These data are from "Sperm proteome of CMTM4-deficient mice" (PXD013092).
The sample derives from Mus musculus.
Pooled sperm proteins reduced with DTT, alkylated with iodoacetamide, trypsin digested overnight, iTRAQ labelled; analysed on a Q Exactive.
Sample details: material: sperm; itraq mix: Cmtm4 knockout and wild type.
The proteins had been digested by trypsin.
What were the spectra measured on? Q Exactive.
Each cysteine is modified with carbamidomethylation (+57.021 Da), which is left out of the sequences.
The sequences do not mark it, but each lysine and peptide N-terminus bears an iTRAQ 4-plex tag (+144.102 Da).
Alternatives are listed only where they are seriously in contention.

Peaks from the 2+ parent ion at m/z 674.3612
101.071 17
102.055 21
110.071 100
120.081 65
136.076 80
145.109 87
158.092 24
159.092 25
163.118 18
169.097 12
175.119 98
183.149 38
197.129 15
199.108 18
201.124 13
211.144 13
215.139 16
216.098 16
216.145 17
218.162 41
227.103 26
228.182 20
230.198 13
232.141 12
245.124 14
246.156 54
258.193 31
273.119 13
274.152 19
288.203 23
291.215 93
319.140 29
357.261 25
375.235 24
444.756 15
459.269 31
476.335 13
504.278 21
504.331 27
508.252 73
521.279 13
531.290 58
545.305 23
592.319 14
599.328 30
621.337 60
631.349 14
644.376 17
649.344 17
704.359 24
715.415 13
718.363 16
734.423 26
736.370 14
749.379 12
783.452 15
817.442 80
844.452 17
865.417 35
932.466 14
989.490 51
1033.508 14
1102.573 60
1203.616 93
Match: TLGDLAEELSR
Posterior probability: 99%
Next best: none in contention
Mods: only the fixed ones
Formula: C54[13C]3H98N15[15N]O21
Theoretical neutral mass: 1346.7163 Da
Precursor mass error: -6.3 ppm
Intensity explained: 35%
Backbone bonds with an ion: 9 of 10
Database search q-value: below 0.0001
Fragment annotation: 175.119 (y1), 375.235 (y3), 504.278 (y4), 704.359 (y6), 817.442 (y7), 932.466 (y8), 989.490 (y9), 1102.573 (y10), 246.156 (b1), 531.290 (b4), 644.376 (b5), 715.415 (b6), 844.452 (b7), 158.092 (y1-NH3), 245.124 (y2-NH3), 218.162 (a1), 102.055 (immonium E), 145.109 (tag ion)